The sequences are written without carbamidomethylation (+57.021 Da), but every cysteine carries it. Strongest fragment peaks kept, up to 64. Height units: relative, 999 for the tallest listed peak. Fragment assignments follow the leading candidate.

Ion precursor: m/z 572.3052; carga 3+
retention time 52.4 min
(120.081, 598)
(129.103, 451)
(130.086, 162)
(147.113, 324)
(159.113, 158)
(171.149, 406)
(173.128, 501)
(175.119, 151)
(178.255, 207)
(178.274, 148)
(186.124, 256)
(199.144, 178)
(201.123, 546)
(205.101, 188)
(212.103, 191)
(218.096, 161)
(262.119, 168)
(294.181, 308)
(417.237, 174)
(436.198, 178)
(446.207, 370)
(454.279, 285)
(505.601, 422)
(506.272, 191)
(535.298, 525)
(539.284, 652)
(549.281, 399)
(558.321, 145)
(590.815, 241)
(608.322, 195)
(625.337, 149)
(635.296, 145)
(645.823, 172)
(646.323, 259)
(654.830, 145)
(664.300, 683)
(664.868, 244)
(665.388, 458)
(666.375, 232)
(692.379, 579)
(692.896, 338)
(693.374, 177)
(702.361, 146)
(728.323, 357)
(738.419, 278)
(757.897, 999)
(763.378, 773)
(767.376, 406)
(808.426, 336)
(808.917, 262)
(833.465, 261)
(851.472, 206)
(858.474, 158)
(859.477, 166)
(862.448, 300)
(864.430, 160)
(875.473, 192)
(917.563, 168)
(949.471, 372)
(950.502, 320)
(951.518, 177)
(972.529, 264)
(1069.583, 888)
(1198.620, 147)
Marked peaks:
| m/z | ion |
|---|---|
| 147.113 | y1 |
| 294.181 | y2 |
| 625.337 | y5 |
| 738.419 | y6 |
| 875.473 | y7 |
| 972.529 | y8 |
| 1069.583 | y9 |
| 535.298 | y9^2 |
| 1198.620 | y10 |
| 692.379 | y12^2 |
| 757.897 | y13^2 |
| 505.601 | y13^3 |
| 808.426 | y14^2 |
| 539.284 | y14^3 |
| 201.123 | b2 |
| 646.323 | b6 |
| 654.830 | b12^2 |
| 129.103 | y1-18 |
| 130.086 | y1-17 |
| 608.322 | y5-17 |
| 590.815 | y10-18^2 |
| 645.823 | b12-18^2 |
| 702.361 | b13-18^2 |
| 173.128 | a2 |
| 186.124 | internal GK |
| 446.207 | internal MGKE |
| 120.081 | imm F |
Ranking:
1. VTMGKEPPHLMSIFK (secure, 99%)
Mods: none
Error: -0.5 ppm
Matched intensity: 51%
Backbone bonds with an ion: 12 of 14
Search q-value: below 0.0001
Protein match: Villin-1 (Vil1, Q62468)
Observed mass: 1713.894 Da

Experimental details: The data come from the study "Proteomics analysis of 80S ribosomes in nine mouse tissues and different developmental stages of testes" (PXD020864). The sample is from Mus musculus. Sample conditions: material: kidney; time: adult; extract: 80S ribosome (monosome) proteins. The enzyme used for digestion was trypsin. The peptide ions were fragmented by HCD; the mass spectrometer was Orbitrap Fusion Lumos.